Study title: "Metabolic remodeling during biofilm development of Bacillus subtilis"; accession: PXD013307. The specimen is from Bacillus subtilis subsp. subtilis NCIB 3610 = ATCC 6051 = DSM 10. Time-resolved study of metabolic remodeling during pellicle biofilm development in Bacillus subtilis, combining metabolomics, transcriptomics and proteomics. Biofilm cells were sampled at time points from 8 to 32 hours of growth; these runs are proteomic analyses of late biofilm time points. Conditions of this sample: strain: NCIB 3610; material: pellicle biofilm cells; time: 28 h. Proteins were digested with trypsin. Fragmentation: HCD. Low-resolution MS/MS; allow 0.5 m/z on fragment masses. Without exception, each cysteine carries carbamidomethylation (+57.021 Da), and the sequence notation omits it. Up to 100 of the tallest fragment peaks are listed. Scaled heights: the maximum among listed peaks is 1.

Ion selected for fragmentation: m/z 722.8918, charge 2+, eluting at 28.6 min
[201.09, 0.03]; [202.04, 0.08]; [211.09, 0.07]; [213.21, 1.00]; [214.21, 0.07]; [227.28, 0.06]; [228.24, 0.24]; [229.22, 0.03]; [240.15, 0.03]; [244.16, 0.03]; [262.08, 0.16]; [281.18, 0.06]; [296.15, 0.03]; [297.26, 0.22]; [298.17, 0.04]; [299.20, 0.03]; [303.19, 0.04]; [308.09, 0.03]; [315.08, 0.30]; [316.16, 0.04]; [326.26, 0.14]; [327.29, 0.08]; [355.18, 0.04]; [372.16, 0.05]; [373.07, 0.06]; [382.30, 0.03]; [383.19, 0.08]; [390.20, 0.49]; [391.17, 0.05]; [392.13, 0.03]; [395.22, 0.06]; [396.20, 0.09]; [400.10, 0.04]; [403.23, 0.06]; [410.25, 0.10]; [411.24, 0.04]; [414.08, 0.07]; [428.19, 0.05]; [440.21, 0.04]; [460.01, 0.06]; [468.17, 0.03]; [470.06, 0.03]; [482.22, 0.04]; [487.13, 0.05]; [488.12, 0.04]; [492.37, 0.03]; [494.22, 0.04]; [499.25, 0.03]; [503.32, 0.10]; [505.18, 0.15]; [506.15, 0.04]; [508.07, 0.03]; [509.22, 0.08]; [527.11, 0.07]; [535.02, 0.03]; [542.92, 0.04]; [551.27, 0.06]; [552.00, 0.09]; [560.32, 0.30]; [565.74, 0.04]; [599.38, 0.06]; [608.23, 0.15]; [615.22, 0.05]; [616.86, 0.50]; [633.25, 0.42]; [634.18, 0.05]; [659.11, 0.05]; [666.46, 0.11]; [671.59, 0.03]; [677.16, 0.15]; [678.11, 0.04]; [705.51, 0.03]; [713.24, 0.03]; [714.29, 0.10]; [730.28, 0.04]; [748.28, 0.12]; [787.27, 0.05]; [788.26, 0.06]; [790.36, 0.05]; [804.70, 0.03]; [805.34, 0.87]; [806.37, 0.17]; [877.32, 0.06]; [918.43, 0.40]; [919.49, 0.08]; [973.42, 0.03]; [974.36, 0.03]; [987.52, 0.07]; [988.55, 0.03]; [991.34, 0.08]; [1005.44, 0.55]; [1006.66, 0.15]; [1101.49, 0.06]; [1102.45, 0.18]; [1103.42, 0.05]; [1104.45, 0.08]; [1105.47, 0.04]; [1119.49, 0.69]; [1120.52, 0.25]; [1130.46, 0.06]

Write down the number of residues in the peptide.
Number of residues: 13.

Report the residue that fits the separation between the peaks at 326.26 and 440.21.
The interval measures 113.95 and matches asparagine (N), residue mass 114.04.

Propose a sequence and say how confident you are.
LVINSLGDQDSRK
Confidence: almost certain

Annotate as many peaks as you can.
{"213.21": "b(2)", "805.34": "y(7)", "1119.49": "y(10)", "1005.44": "y(9)", "616.86": "y(11)²⁺", "390.20": "y(3)", "633.25": "y(5)", "918.43": "y(8)", "560.32": "y(10)²⁺", "1120.52": "y(10)+i", "1102.45": "y(10)-NH3", "806.37": "y(7)+i", "505.18": "y(4)", "326.26": "b(3)", "748.28": "y(6)", "666.46": "y(12)²⁺", "503.32": "y(9)²⁺", "509.22": "b(5)-H2O", "919.49": "y(8)+i", "987.52": "y(9)-H2O", "1101.49": "y(10)-H2O", "391.17": "y(3)+i", "634.18": "y(5)+i", "1103.42": "y(10)-NH3+i", "372.16": "y(3)-H2O", "303.19": "y(2)", "440.21": "b(4)", "730.28": "y(6)-H2O", "506.15": "y(4)+i", "499.25": "a(5)", "308.09": "b(3)-H2O", "988.55": "y(9)-H2O+i"}

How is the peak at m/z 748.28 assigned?
m/z 748.28 is y(6): the last 6 residues (DQDSRK), charge 1+.

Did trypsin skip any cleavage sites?
The enzyme failed to cut after R12, giving a count of 1.

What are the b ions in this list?
b2, b3 and b4.

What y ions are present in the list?
y2, y3, y4, y5, y6, y7, y8, y9, y10, y11 and y12.